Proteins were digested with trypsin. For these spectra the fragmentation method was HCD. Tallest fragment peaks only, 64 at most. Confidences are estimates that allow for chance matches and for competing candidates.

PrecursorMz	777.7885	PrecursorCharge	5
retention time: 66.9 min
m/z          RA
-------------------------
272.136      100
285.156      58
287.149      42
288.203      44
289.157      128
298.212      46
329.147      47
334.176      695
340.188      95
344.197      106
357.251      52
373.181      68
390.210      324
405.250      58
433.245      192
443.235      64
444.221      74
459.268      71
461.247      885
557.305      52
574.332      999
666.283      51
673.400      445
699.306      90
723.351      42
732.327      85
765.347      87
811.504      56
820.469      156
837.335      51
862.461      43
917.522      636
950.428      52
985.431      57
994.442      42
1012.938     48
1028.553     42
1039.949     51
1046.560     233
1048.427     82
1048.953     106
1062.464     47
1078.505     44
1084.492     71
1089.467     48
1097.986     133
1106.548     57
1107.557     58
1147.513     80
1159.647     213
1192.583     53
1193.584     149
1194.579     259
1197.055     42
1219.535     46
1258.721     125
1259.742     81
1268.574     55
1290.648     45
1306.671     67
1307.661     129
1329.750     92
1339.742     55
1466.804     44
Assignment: AYVVVNDSC(+57.02)YHQLMSHWLNTHAVIEPFVIATNR (prob. 90%)
Calculated mass: 3883.8927 Da
Error: +3.5 ppm
Backbone bonds with an ion: 13 of 32
Precursor neutral mass: 3883.906 Da
Order not fixed by the main ion series: A1-V3, V5-T20, T31-R33
Peak assignments: 272.136 = y2-NH3 | 298.212 = int(VVV) | 329.147 = int(VND) | 334.176 = b3 | 340.188 = int(IEP) | 344.197 = int(PFV) | 373.181 = y3-NH3 | 390.210 = y3 | 405.250 = a4 | 433.245 = b4 | 443.235 = y4-H2O | 444.221 = y4-NH3 | 459.268 = y8^2 | 461.247 = y4 | 557.305 = y5-NH3 | 574.332 = y5 | 673.400 = y6 | 820.469 = y7 | 917.522 = y8 | 1028.553 = y9-H2O | 1046.560 = y9 | 1159.647 = y10 | 1258.721 = y11 | 1329.750 = y12 | 1466.804 = y13